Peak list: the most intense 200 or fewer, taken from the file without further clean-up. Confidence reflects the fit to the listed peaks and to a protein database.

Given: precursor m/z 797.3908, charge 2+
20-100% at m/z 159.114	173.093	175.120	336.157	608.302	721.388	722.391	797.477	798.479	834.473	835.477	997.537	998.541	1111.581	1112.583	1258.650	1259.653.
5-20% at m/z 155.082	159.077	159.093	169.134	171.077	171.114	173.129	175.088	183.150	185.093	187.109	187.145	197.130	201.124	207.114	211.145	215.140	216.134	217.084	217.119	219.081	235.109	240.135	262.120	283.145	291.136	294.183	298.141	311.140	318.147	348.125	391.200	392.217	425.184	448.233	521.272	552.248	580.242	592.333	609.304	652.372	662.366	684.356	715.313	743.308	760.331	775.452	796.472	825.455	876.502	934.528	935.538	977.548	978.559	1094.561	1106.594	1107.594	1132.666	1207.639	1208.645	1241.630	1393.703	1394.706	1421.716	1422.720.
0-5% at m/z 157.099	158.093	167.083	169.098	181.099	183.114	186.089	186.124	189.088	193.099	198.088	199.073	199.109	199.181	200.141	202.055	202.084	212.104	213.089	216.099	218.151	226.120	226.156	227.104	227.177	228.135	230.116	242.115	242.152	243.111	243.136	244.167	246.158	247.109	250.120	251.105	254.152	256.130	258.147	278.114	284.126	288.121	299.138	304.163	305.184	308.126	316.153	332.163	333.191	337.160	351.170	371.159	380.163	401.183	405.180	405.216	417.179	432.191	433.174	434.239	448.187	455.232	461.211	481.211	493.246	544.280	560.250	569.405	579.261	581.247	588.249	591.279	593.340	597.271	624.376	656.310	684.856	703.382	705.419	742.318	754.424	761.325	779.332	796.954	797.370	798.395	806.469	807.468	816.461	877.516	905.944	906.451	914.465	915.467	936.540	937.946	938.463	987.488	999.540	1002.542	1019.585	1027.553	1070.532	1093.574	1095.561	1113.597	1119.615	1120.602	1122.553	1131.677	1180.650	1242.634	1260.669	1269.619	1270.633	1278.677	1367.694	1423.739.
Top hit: TAYFNYIISSTSAR
P(correct): 0.90
Error: -10.3 ppm | Bond coverage: 12 of 13
Ion assignments: 155.08 (b2-H2O) | 158.09 (y1-NH3) | 159.08 (internal SA) | 171.08 (internal ST-H2O) | 173.09 (b2) | 173.13 (internal IS-CO) | 175.12 (y1) | 183.11 (internal IS-H2O) | 189.09 (internal ST) | 199.18 (internal II-CO) | 201.12 (internal IS) | 207.11 (internal AY-CO) | 227.18 (internal II) | 235.11 (internal AY) | 246.16 (y2) | 250.12 (internal NY-CO) | 262.12 (internal FN) | 278.11 (internal NY) | 283.15 (internal YF-CO) | 311.14 (internal YF) | 318.15 (b3-H2O) | 333.19 (y3) | 336.16 (b3) | 337.16 (b3 13C) | 391.20 (internal NYI) | 425.18 (internal YFN) | 434.24 (y4) | 521.27 (y5) | 579.26 (b5-H2O) | 580.24 (b5-NH3) | 581.25 (b5-NH3 13C) | 588.25 (internal YFNY) | 591.28 (y6-NH3) | 597.27 (b5) | 608.30 (y6) | 609.30 (y6 13C) | 703.38 (y7-H2O) | 721.39 (y7) | 722.39 (y7 13C) | 742.32 (b6-H2O) | 743.31 (b6-NH3) | 760.33 (b6) | 816.46 (y8-H2O) | 834.47 (y8) | 835.48 (y8 13C) | 997.54 (y9) | 998.54 (y9 13C) | 999.54 (y9 13C2) | 1093.57 (y10-H2O) | 1094.56 (y10-NH3) | 1095.56 (y10-NH3 13C) | 1111.58 (y10) | 1112.58 (y10 13C) | 1241.63 (y11-NH3) | 1242.63 (y11-NH3 13C) | 1258.65 (y11) | 1259.65 (y11 13C) | 1421.72 (y12) | 1422.72 (y12 13C)

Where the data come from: Digestion protease: trypsin. Acquired on Orbitrap Fusion with HCD.